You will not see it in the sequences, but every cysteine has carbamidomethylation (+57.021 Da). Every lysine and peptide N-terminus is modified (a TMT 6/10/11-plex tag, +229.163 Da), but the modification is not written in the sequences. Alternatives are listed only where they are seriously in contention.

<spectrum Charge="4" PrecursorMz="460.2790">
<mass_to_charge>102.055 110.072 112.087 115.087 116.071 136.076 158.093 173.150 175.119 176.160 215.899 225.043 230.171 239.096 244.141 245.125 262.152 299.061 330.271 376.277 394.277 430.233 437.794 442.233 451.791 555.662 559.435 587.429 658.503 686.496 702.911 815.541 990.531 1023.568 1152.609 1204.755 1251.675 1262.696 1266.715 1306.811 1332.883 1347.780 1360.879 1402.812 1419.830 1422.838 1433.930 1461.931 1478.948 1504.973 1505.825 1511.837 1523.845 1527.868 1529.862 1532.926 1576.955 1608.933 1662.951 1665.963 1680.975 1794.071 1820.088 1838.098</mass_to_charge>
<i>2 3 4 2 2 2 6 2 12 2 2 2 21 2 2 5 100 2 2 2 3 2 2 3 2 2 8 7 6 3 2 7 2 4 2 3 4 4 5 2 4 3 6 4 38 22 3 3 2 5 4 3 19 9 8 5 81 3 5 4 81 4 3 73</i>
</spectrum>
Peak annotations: 175.119 -> y1 +R | 262.152 -> y2 +S | 1023.568 -> y7 | 1152.609 -> y8 +E | 1251.675 -> y9 +V | 587.429 -> b1 +K | 686.496 -> b2 +V | 815.541 -> b3 +E | 451.791 -> b4(2+) +S | 1360.879 -> b6 +TK | 1461.931 -> b7 +T | 1576.955 -> b8 +D | 158.093 -> y1-NH3 | 244.141 -> y2-H2O | 245.125 -> y2-NH3 | 559.435 -> a1 | 658.503 -> a2 | 1332.883 -> a6 | 1433.930 -> a7 | 1838.098 -> precursor | 102.055 -> immonium E | 112.087 -> immonium R-NH3 | 230.171 -> whole tag
Match: KVESTKTDSR (prob. 0.99)
Modifications: only the fixed ones
Calculated mass: 1837.0878 Da
Bonds covered: 8 of 9
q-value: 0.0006
Species: Homo sapiens
Measured neutral mass: 1837.087 Da
Residues whose order the peaks leave open: T5-K6

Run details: Species: Homo sapiens. Experimental condition: strain: iPSC line with NKX2-1 GFP and SFTPC tdTomato reporters; material: iPSC-derived alveolar epithelial type 2 cells; genotype: doxycycline-inducible KRAS G12D in AAVS1; extract: whole proteome; tmt mix: doxycycline vs vehicle. Peptides were produced with trypsin as the protease. Mass spectrometer: Q Exactive HF-X. Fragment peaks have been charge-reduced to 1+ wherever their charge could be determined.